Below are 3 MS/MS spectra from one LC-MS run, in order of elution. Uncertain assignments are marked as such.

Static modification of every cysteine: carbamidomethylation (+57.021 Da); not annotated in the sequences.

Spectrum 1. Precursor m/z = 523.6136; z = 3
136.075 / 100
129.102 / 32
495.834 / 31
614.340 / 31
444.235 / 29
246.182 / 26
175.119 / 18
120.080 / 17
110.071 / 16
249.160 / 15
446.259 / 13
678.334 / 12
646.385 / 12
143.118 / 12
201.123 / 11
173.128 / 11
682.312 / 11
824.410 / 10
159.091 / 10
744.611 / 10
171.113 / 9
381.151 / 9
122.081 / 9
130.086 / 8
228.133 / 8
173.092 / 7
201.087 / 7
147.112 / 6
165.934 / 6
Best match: none found

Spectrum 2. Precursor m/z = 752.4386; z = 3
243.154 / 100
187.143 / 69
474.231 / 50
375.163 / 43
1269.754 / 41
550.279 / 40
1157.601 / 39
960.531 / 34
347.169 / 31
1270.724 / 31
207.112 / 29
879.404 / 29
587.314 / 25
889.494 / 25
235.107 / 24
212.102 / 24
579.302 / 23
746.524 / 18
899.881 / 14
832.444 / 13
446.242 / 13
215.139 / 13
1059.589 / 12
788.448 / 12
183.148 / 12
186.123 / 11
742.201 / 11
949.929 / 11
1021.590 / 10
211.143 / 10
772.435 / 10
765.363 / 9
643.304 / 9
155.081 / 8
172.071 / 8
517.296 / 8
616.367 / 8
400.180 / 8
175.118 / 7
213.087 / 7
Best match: TLPGGYVLGKPLVATGTIALADK
Chance of being right: 90%
Formula: C104H175N25O30
Monoisotopic mass: 2254.2937 Da
Residues whose order the peaks leave open: T1-L2, P3-V13, G16-I18, A19-K23
What each peak is: a2 = 187.143, internal PGG = 212.102, b2 = 215.139, internal PGGY = 375.163, internal PGGYV = 474.231, y5 = 517.296, internal PGGYVL = 587.314, y8 = 788.448, y9 = 889.494, y10 = 960.531

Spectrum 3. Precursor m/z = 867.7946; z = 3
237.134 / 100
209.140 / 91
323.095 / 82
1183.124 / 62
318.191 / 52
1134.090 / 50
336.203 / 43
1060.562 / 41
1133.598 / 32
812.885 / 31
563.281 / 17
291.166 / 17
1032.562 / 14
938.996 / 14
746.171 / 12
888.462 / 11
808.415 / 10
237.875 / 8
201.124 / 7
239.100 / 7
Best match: unassigned

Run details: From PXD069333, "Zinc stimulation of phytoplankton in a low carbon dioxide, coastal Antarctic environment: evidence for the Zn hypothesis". Shipboard incubation experiments with natural coastal Antarctic phytoplankton communities tested whether zinc, iron and vitamin B12 limit growth. Seawater was amended with iron, zinc, B12, combinations, or the iron chelator desferrioxamine B, and the biomass was analysed by metaproteomics to detect zinc and iron stress proteins. Conditions of this sample: organism: marine phytoplankton community (marine metagenome); material: seawater particulate biomass on GFF filter; setting: coastal Antarctic surface ocean, shipboard incubation. Digested with trypsin. The spectra were recorded on Orbitrap Fusion.